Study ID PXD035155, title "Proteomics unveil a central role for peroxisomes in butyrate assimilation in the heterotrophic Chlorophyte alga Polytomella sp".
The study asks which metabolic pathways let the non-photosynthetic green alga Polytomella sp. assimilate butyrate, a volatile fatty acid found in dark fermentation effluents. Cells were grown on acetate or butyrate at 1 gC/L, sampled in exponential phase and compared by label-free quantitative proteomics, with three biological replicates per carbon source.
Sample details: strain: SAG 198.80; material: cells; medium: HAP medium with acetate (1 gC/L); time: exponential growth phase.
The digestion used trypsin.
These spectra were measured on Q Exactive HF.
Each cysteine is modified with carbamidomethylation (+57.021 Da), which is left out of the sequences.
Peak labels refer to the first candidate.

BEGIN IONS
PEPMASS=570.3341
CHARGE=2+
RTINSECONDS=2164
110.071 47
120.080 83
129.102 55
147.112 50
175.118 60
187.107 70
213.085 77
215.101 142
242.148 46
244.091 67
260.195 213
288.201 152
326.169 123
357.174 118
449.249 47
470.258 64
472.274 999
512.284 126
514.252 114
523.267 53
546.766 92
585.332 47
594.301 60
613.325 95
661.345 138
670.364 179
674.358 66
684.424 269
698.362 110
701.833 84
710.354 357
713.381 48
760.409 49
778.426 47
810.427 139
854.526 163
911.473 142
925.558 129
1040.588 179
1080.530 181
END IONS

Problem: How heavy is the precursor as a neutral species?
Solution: 1138.654 Da [(m/z − 1.00728) × 2].

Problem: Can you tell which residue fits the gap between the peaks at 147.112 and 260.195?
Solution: Measured gap 113.083 versus residue mass 113.084: a match to leucine or isoleucine (L/I).

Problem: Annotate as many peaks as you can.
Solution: 147.112 = y1 | 260.195 = y2 | 472.274 = y4 | 684.424 = y6 | 854.526 = y8 | 925.558 = y9 | 1040.588 = y10 | 215.101 = b2 | 129.102 = y1-H2O | 512.284 = y10-NH3 2+ | 187.107 = a2 | 213.085 = internal PD | 242.148 = internal AGL | 244.091 = internal DAG | 326.169 = internal PDI | 357.174 = internal DAGL

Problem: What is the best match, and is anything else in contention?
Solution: VDAGLLVPDIK - 0.99